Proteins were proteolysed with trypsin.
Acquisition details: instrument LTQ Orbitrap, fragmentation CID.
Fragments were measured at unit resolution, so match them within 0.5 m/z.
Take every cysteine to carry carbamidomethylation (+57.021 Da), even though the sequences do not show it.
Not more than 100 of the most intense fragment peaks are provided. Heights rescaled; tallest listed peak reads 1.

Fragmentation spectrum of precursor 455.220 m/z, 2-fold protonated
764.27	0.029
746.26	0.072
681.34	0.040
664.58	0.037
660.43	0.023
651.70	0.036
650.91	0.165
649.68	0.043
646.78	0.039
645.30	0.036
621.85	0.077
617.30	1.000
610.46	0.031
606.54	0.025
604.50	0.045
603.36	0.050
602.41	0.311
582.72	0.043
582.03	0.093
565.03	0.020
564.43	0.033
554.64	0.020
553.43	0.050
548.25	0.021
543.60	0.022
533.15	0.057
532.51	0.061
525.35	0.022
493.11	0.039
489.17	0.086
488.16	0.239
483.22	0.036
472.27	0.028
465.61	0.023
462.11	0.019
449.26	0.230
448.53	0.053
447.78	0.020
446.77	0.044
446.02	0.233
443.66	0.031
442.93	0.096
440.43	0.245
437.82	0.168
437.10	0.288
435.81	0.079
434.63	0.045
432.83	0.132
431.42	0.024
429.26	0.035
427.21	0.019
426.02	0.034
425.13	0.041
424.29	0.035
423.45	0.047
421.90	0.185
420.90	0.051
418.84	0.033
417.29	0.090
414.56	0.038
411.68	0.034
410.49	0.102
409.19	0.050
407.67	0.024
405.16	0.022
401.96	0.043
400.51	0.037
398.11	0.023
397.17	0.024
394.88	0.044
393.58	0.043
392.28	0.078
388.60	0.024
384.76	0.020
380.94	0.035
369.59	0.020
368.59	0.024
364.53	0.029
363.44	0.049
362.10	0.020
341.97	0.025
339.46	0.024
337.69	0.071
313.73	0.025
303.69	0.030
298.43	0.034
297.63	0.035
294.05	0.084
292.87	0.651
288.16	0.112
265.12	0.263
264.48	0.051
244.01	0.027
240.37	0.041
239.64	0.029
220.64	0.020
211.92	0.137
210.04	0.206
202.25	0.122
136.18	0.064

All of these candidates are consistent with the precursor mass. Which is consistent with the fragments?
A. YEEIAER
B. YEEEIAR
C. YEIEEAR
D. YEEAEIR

Answer: D, YEEAEIR. Matched ions (b and y): 7 for A, 6 for B, 4 for C and 9 for D.

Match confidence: probable, 95%
Matched peaks:
288.16  y2
417.29  y3
488.16  y4
617.30  y5
746.26  y6
292.87  b2
421.90  b3
493.11  b4
265.12  a2
446.02  parent-H2O^2
489.17  y4 iso1